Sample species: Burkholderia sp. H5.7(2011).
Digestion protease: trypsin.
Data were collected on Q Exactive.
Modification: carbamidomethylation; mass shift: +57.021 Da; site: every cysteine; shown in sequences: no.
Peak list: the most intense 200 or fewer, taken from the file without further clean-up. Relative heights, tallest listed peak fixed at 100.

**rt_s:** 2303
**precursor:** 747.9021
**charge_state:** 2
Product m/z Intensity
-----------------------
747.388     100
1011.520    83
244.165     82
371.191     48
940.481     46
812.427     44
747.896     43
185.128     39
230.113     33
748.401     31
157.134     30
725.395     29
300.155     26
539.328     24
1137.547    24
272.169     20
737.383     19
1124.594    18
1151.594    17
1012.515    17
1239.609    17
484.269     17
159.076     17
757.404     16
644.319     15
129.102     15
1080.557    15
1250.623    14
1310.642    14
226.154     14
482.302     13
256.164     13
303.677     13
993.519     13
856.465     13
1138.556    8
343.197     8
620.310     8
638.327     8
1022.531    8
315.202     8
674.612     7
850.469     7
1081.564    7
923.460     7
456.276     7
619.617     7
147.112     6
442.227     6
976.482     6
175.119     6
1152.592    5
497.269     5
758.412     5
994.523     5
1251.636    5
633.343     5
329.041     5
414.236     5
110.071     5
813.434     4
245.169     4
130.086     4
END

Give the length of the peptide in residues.
Length: 15 residues.

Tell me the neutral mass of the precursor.
1493.790 Da [(m/z − 1.00728) × 2].

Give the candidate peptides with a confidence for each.
ALADIAQSGEGPLPR
Confidence: 0.99
Other contenders: -

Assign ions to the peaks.
157.134 -> a2, 175.119 -> y1, 185.128 -> b2, 256.164 -> b3, 272.169 -> y2, 300.155 -> int LAD, 371.191 -> b4, 456.276 -> a5, 482.302 -> y4, 484.269 -> b5, 497.269 -> y10-H2O^2, 539.328 -> y5, 620.310 -> y12^2, 725.395 -> y7, 747.896 -> prec^2, 748.401 -> prec^2 iso1, 812.427 -> y8, 813.434 -> y8 iso1, 923.460 -> y9-NH3, 940.481 -> y9, 993.519 -> y10-H2O, 994.523 -> y10-H2O iso1, 1011.520 -> y10, 1012.515 -> y10 iso1, 1124.594 -> y11, 1239.609 -> y12, 1310.642 -> y13
Likely interfering peptide: TGAIASHVLGDDLPK (2+, m/z 747.40): 147.112 -> y1, 159.076 -> b2, 230.113 -> b3, 244.165 -> y2, 343.197 -> b4, 414.236 -> b5, 638.327 -> b7, 644.319 -> y6, 757.404 -> y7, 850.469 -> b9, 1080.557 -> y10, 1137.547 -> b12, 1151.594 -> y11